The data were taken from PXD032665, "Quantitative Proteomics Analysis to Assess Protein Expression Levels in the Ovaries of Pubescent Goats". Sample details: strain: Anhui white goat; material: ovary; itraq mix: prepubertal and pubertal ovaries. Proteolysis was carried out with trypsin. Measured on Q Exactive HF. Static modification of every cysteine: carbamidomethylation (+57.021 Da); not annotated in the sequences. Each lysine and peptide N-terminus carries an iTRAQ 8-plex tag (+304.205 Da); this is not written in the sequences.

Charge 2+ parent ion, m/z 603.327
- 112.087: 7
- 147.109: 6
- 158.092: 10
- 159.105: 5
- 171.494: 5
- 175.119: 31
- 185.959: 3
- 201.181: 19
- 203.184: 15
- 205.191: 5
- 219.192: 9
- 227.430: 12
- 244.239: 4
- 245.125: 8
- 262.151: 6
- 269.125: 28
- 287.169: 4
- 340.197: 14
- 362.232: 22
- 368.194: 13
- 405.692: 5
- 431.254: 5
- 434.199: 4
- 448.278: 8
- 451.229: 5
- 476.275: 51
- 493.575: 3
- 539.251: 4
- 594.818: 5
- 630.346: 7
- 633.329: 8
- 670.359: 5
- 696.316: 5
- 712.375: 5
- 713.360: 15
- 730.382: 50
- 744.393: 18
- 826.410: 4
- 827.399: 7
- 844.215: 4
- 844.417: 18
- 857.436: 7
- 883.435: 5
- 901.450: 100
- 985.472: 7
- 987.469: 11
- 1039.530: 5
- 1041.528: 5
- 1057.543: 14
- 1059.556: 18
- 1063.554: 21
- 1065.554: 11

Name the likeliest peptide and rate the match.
{"GNPGNVTSR": 0.99}

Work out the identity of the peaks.
476.275 (b2+), 730.382 (y7+), 175.119 (y1+), 269.125 (int NPG), 362.232 (b1+), 744.393 (b5+), 844.417 (y8+), 713.360 (y7-NH3+), 368.194 (int PGNV), 158.092 (y1-NH3+), 245.125 (y2-NH3+), 448.278 (a2+), 633.329 (y6+), 827.399 (y8-NH3+), 112.087 (imm. R-NH3), 630.346 (b4+), 262.151 (y2+), 594.818 (p-NH3++), 712.375 (y7-H2O+), 826.410 (y8-H2O+)

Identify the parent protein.
3-ketoacyl-CoA thiolase, peroxisomal (A0A8C2PJ58), residues 213 to 221; number of other genes with the same peptide: 2.